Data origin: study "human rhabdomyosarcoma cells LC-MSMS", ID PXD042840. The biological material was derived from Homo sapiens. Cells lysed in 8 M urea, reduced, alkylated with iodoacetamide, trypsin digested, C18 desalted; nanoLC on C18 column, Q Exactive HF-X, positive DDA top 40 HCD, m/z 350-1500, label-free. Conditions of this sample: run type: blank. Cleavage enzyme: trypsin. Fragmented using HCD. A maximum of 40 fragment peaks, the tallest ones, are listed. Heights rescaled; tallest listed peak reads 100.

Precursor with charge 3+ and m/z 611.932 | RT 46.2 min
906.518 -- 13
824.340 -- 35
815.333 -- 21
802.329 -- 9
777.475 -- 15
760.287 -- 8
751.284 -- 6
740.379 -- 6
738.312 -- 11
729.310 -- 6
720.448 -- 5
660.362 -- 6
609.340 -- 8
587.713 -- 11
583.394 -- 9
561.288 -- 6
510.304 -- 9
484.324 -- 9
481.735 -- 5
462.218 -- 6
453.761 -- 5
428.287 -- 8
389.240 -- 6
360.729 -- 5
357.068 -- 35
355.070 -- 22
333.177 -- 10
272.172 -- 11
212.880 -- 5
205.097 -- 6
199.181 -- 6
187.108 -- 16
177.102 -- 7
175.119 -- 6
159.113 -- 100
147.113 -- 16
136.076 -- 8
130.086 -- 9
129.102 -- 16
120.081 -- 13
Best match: SVGDGETVEFDVVEGEK and a potassium ion in place of a proton (+37.956 Da), position not fixed by the fragments (prob. 0.40)
Ion assignments: Imm-F (120.081), y_1-H2O+ (129.102), y_1-NH3+ (130.086), y_1+ (147.113), a_2+ (159.113), b_2+ (187.108), y_3+ (333.177), y_4+ (462.218), y_5+ (561.288), y_6+ (660.362), y_13-H2O++ (729.310), y_13++ (738.312), y_15-H2O++ (815.333), y_15++ (824.340)